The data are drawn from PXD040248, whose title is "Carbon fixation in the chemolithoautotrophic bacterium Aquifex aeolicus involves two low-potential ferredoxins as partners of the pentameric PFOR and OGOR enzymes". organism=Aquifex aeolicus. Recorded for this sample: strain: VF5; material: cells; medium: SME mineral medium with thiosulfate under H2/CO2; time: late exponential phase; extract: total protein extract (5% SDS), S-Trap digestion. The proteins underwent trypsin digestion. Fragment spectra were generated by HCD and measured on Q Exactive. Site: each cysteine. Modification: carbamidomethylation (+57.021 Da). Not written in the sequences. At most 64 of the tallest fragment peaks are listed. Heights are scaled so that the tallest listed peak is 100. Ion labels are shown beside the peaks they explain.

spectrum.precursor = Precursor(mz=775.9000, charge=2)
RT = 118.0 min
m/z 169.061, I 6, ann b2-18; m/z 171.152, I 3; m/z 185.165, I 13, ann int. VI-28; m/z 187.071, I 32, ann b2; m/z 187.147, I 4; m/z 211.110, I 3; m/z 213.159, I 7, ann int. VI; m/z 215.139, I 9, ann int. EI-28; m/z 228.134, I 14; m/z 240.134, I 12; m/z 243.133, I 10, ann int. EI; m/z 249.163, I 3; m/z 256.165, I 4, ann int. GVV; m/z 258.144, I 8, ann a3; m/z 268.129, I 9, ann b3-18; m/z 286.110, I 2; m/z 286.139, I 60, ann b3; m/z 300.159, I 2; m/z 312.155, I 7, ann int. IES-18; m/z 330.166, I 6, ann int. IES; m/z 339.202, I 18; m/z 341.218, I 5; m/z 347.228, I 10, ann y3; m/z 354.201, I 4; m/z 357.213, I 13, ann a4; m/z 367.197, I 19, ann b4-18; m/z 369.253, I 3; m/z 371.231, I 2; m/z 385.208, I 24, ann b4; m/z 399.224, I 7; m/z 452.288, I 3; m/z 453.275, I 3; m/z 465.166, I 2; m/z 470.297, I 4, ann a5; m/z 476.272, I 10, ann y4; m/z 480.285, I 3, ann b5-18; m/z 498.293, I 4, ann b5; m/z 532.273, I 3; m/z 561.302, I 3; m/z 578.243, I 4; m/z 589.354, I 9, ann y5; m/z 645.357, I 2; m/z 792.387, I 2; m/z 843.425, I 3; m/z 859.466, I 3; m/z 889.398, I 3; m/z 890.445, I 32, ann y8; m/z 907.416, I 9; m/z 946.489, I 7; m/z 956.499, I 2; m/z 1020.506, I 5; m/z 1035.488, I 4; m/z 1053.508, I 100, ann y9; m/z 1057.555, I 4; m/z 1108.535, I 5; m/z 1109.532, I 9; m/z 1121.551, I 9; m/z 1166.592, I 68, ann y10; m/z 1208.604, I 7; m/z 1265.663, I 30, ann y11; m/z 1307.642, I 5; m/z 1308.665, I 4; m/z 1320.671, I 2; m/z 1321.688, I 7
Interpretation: EGVVIYDGEIESLK, probability 99%
Mass error: -1.4 ppm | Explained intensity: 72% | Cleavages seen: 8 of 13 | Source protein: Translation initiation factor IF-2 (infB, O67825) | Position in protein: 749-762 | Stretches of unproven order: E1-G2, D7-E9, S12-K14